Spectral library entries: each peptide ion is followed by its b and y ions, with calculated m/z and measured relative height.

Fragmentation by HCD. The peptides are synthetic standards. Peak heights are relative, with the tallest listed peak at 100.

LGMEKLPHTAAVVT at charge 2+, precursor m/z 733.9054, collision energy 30
110.071 1 imm(H)
120.066 4 y1
171.113 3 b2
219.134 7 y2
302.153 3 b3
318.202 1 y3
431.196 6 b4
453.747 4 b8 2+
504.271 9 b9 2+
539.789 29 b10 2+
559.291 6 b5
575.308 100 b11 2+
624.842 50 b12 2+
648.853 1 y12 2+
672.375 11 b6
674.376 14 b13 2+
677.363 2 y13 2+
698.383 1 y7
769.428 1 b7
795.436 5 y8
906.487 5 b8
908.520 3 y9
1007.534 2 b9
1078.571 3 b10
1149.609 4 b11
1165.658 1 y11
1248.677 5 b12
1347.745 1 b13

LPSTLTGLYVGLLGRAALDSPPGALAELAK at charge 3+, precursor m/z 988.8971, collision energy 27
147.113 27 y1
211.144 38 b2
218.150 16 y2
298.176 13 b3
331.234 15 y3
399.224 28 b4
483.785 11 y10 2+
512.308 29 b5
613.356 15 b6
783.461 13 b8
818.954 13 y17 2+
875.497 28 y18 2+
956.549 97 b19 2+
960.549 54 y20 2+
1000.065 28 b20 2+
1010.083 18 y21 2+
1053.594 50 y11
1091.615 46 y22 2+
1176.668 43 y24 2+
1227.192 100 y25 2+
1283.734 47 y26 2+
1377.774 33 y28 2+

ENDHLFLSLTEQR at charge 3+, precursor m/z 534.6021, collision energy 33
175.119 9 y1
244.093 1 b2
267.138 5 y4 2+
303.178 33 y2
305.135 1 b5 2+
323.680 2 y5 2+
367.196 1 y6 2+
378.669 1 b6 2+
432.220 27 y3
435.211 1 b7 2+
478.727 1 b8 2+
496.179 9 b4
533.268 100 y4
535.269 2 b9 2+
609.263 20 b5
646.352 29 y5
733.384 48 y6
756.331 29 b6
846.468 6 y7
869.415 10 b7
956.447 8 b8
993.536 2 y8
1069.531 1 b9
1106.620 1 y9

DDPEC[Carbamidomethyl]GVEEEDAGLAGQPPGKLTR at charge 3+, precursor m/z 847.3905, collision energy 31
175.119 5 y1
231.061 5 b2
276.167 3 y2
328.114 5 b3
336.214 4 y6 2+
384.740 30 y7 2+
389.251 4 y3
457.157 7 b4
477.280 4 y9 2+
512.799 7 y10 2+
569.341 2 y11 2+
574.367 4 y5
597.851 4 y12 2+
617.187 4 b5
633.370 5 y13 2+
671.420 14 y6
674.209 2 b6
690.883 4 y14 2+
755.405 5 y15 2+
768.473 100 y7
773.277 8 b7
819.926 6 y16 2+
884.447 22 y17 2+
896.531 5 y8
902.320 2 b8
933.981 5 y18 2+
953.553 25 y9
962.492 20 y19 2+
1024.590 20 y10
1042.507 14 y20 2+
1107.029 5 y21 2+
1137.674 2 y11
1155.555 4 y22 2+
1194.695 7 y12
1265.732 5 y13
1380.759 2 y14
1509.802 2 y15

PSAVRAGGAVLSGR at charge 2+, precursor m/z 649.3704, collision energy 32
175.119 53 y1
185.092 19 b2
232.140 12 y2
256.129 31 b3
319.172 15 y3
355.198 12 b4
384.212 10 b9 2+
432.257 15 y4
433.746 33 b10 2+
490.288 11 b11 2+
511.299 30 b5
531.325 12 y5
533.804 9 b12 2+
557.328 11 y12 2+
600.844 11 y13 2+
659.383 19 y7
716.405 58 y8
767.416 27 b9
787.442 100 y9
866.484 45 b10
979.568 37 b11
1066.600 13 b12
1123.622 41 b13

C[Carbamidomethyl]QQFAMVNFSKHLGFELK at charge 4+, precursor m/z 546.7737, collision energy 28
147.113 14 y1
260.197 27 y2
289.096 14 b2
353.710 1 y6 2+
389.239 1 y3
402.561 2 y10 3+
417.155 23 b3
422.240 4 y7 2+
440.575 6 y11 3+
473.598 12 y12 3+
486.287 2 y8 2+
517.278 11 y13 3+
529.803 10 y9 2+
536.308 4 y4
540.957 9 y14 3+
564.224 33 b4
589.980 7 y15 3+
593.329 20 y5
603.338 26 y10 2+
635.261 48 b5
642.299 5 b16 3+
660.359 100 y11 2+
706.413 11 y6
709.893 63 y12 2+
766.301 30 b6
775.413 47 y13 2+
810.932 10 y14 2+
843.472 16 y7
971.567 2 y8
1058.599 5 y9

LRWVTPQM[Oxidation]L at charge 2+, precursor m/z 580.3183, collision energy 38
132.102 5 y1
270.192 23 b2
279.137 29 y2
328.698 7 b5 2+
377.224 8 b6 2+
407.196 4 y3
441.253 3 b7 2+
456.272 14 b3
504.249 17 y4
555.340 31 b4
605.296 3 y5
656.388 100 b5
753.441 3 b6
881.499 52 b7
1028.535 3 b8

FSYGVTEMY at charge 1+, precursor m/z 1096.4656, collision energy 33
182.081 30 y1
235.108 27 b2
313.122 69 y2
398.171 13 b3
455.193 100 b4
543.212 7 y4
554.261 22 b5
655.309 6 b6
784.351 15 b7

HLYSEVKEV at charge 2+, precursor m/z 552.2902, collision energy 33
118.086 6 y1
247.129 5 y2
251.150 100 b2
375.224 27 y3
414.214 21 b3
474.292 8 y4
493.751 31 b8 2+
501.246 11 b4
603.335 4 y5
630.288 48 b5
690.367 4 y6
729.357 66 b6
853.430 17 y7
857.452 24 b7
966.514 8 y8

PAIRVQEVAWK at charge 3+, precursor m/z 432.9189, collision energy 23
147.113 15 y1
169.097 12 b2
333.192 5 y2
397.730 8 b7 2+
404.229 5 y3
447.264 11 b8 2+
482.782 14 b9 2+
503.298 3 y4
508.288 18 y8 2+
564.830 61 y9 2+
575.822 4 b10 2+
600.348 100 y10 2+
632.340 2 y5
794.452 2 b7
964.557 13 b9